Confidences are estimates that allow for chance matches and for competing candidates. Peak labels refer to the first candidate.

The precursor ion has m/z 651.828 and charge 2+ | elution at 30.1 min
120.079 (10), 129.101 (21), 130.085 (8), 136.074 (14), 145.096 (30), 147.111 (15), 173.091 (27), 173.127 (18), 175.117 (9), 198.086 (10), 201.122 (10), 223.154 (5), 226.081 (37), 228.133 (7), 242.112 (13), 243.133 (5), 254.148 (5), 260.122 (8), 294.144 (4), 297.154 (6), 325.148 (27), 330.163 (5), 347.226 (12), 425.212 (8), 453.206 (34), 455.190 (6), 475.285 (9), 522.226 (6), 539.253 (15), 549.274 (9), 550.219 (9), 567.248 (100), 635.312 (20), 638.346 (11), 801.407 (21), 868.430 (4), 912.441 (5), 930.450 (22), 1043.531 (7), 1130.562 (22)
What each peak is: 129.101 y1-H2O, 130.085 y1-NH3, 136.074 imm(Y), 145.096 a2, 147.111 y1, 173.091 b2, 242.112 b3-H2O, 260.122 b3, 330.163 internal SLE, 347.226 y3, 455.190 internal YYQ, 475.285 y4, 638.346 y5, 801.407 y6, 912.441 y7-H2O, 930.450 y7, 1043.531 y8, 1130.562 y9
Top candidate: TASLEYYQSLK (99%)
Monoisotopic mass: 1301.6503 Da
Share of listed intensity explained: 42%
Bond coverage: 8 of 10
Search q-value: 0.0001
Protein: Lipoprotein (Fjoh_4478, A5FBE8)
Location: 98-108
Species: Flavobacterium johnsoniae
Observed mass: 1301.641 Da
Order not shown by the fragments: T1-A2, S9-L10

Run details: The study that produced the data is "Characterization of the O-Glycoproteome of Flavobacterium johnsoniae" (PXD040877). The sample material stems from Flavobacterium johnsoniae UW101. The protease used was trypsin. MS/MS acquired on Orbitrap Fusion Lumos.